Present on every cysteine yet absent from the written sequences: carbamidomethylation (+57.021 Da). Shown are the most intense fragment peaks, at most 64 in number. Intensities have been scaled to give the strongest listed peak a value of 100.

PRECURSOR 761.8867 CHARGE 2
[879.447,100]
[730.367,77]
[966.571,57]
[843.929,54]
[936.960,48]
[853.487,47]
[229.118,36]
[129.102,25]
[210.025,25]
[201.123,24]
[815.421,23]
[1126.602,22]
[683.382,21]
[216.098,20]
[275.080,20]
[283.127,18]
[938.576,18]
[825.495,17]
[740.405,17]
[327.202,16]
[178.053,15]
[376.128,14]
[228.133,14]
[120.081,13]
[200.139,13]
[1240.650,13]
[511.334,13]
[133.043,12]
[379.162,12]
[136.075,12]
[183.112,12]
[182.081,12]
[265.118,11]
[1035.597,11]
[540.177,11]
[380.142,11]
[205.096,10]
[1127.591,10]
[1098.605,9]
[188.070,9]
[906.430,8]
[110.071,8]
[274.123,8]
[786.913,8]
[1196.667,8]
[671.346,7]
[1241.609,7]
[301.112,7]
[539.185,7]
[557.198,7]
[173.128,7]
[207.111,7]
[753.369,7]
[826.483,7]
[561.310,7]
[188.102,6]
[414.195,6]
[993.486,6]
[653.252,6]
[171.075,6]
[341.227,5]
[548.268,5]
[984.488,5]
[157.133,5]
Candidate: IARAVGDGILCNTY [0.99]
Elemental formula: C65H107N19O21S
Calculated mass: 1521.7610 Da
Matched intensity: 36%
Bond coverage: 9 of 13
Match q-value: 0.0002
Taxon: Homo sapiens
What each peak is:
182.081: y1+
283.127: y2+
557.198: y4+
341.227: b3+
511.334: b5+
683.382: b7+
740.405: b8+
853.487: b9+
966.571: b10+
1126.602: b11+
1240.650: b12+
671.346: b13++
265.118: y2-H2O+
379.162: y3-H2O+
380.142: y3-NH3+
540.177: y4-NH3+
157.133: a2+
825.495: a9+
938.576: a10+
1098.605: a11+
753.369: precursor-NH3++
228.133: internal AVG
376.128: internal CNT
133.043: imm. C(cam)
136.075: imm. Y

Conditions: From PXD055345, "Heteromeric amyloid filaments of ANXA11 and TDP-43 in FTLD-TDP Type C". In terms of species, the sample is from Homo sapiens. Recorded for this sample: material: prefrontal cortex, sarkosyl-insoluble filament extract; clinical group: FTLD-TDP type C; extract: sarkosyl-insoluble, chymotrypsin digest; fraction: 4. The sample was digested using chymotrypsin. Fragmentation by HCD; spectra measured on Q Exactive Plus.